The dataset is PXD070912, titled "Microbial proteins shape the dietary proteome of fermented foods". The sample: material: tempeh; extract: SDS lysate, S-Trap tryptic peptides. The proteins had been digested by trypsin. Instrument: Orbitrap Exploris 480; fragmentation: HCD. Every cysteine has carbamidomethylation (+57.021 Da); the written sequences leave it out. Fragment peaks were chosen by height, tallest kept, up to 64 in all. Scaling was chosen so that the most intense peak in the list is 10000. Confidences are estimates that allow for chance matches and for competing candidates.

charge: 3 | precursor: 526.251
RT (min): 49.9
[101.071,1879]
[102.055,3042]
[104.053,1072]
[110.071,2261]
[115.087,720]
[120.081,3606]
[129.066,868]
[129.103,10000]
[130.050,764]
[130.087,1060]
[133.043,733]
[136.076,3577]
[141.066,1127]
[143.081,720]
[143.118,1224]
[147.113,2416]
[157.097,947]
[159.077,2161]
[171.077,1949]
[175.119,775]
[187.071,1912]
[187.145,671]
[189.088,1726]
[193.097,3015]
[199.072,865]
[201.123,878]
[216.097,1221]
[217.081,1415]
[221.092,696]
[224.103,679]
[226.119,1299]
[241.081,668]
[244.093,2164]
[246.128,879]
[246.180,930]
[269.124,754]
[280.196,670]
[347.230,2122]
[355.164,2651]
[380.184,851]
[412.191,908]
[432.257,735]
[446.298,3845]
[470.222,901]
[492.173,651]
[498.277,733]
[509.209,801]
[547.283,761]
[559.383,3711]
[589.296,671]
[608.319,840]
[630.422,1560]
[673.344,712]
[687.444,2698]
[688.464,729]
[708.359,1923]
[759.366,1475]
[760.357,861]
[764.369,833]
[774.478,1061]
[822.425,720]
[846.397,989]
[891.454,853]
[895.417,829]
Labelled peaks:
m/z 147.113: y1 +K
m/z 246.180: y2 +V
m/z 347.230: y3 +T
m/z 446.298: y4 +V
m/z 559.383: y5 +I
m/z 280.196: y5(2+)
m/z 630.422: y6 +A
m/z 687.444: y7 +G
m/z 774.478: y8 +S
m/z 760.357: y14(2+)
m/z 187.071: b2 +GE
m/z 129.103: y1-18
m/z 130.087: y1-17
m/z 159.077: a2
m/z 216.097: int(SGA)
m/z 102.055: imm E
Call: GENEEEDSGAIVTVK (high)
Calculated monoisotopic mass: 1575.7264 Da
Bond coverage: 10 of 14
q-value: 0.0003
Neutral mass: 1575.731 Da
Specificity: one end was not made by the enzyme
Residues the ladder does not order: N3-D7